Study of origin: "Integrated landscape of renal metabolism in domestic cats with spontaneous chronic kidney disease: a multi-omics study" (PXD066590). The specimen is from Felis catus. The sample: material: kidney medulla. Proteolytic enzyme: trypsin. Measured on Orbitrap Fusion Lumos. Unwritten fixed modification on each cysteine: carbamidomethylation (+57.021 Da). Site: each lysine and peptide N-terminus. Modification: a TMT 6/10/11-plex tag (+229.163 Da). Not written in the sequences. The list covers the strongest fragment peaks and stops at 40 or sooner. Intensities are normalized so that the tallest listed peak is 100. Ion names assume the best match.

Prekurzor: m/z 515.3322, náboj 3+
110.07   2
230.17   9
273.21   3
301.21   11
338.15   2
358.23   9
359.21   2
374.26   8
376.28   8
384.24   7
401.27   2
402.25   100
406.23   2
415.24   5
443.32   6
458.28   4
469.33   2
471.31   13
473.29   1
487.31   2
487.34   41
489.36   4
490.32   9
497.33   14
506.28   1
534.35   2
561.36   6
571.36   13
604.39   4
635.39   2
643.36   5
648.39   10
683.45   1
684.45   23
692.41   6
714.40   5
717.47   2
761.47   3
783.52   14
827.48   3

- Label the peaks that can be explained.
  b(4) at 684.45, b(5) at 783.52, b(3) at 571.36, y(4) at 648.39, intact tag at 230.17, y(2) at 490.32, y(1) at 376.28, y(3) at 561.36, b(2) at 458.28, y(5) at 761.47, b(1) at 359.21, y(7)^2 at 487.31, y(2)-NH3 at 473.29

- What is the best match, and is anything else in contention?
  EVLLVLSANK [near certain, 99%]

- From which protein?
  Endoglin (ENG, A0ABI8ALR9), residues 318 to 327.